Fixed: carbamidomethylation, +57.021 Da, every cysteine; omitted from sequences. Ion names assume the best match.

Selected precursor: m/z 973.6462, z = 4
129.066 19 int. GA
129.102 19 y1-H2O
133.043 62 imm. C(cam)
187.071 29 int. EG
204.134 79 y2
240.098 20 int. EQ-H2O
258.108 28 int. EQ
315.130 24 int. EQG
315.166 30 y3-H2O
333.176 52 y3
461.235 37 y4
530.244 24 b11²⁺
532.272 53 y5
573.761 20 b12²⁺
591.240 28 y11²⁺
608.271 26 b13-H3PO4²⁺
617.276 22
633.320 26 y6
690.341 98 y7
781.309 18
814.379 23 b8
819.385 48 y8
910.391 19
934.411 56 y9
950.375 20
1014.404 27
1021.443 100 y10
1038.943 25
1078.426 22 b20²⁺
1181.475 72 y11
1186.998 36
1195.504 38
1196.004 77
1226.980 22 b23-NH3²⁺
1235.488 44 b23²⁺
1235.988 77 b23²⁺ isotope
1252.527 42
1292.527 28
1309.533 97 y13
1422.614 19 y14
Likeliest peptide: NRKEGGGDSSASS(+79.97)PTEEEQEQGEIGACSDEGTAQEGK
Confidence in the match: 80%
Also possible: NRKEGGGDSSASSPT(+79.97)EEEQEQGEIGACSDEGTAQEGK (prob. 10%)
Protein: MARCKS-related protein (MARCKSL1, P49006)
Residues: 108-144
Species: Homo sapiens
Measured neutral mass: 3890.556 Da

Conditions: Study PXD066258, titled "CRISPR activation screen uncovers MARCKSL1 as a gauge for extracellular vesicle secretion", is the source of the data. The sample analysed here came from Homo sapiens. The study asks how cells balance plasma membrane budding and late endosome fusion in extracellular vesicle release, following up a CRISPRa screen that identified MARCKSL1 as a regulator of CD63 surface display. These runs are gel bands from TurboID proximity biotinylation pull-downs used to find MARCKSL1 interaction partners in human cells. Protein cleavage by trypsin. Fragmented using HCD.